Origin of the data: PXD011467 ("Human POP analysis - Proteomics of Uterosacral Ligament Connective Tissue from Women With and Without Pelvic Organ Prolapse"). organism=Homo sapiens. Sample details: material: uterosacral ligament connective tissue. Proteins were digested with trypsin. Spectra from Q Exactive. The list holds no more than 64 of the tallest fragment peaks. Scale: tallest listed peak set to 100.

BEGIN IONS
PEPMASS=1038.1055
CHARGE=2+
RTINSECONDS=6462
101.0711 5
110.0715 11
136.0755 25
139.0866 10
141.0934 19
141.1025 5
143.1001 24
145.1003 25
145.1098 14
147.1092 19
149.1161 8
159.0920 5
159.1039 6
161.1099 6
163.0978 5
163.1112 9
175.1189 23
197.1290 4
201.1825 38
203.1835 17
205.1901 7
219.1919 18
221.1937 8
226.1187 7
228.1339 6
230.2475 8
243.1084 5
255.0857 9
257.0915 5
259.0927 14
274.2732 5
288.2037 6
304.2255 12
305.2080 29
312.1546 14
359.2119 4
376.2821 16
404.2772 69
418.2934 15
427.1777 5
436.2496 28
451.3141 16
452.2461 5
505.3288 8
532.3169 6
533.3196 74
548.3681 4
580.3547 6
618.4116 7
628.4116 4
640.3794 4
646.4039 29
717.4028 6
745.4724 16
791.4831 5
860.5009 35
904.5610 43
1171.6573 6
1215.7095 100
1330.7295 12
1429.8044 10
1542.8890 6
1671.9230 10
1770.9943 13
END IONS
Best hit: [+304.2054]-VEIVDPVDIYLNLLR [99%]
Modifications: an iTRAQ 8-plex tag on the N-terminus; Elemental formula: C89[13C]7H159N22[15N]O27; Theoretical neutral mass: 2074.1981 Da; Error: -0.8 ppm; Intensity explained: 55%; Cleavages seen: 10 of 14; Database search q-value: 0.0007; Neutral mass: 2074.196 Da
Peak labels:
imm. Y: 136.0755
y1: 175.1189
int(PV): 197.1290
int(LN): 228.1339
y2: 288.2037
int(VDP): 312.1546
a1: 376.2821
b1: 404.2772
a2: 505.3288
b2: 533.3196
a3: 618.4116
y5: 628.4116
b3: 646.4039
b4: 745.4724
y6: 791.4831
b5: 860.5009
y7: 904.5610
b8: 1171.6573
y10: 1215.7095
y11: 1330.7295
y12: 1429.8044
y13: 1542.8890
y14: 1671.9230
b13-17: 1770.9943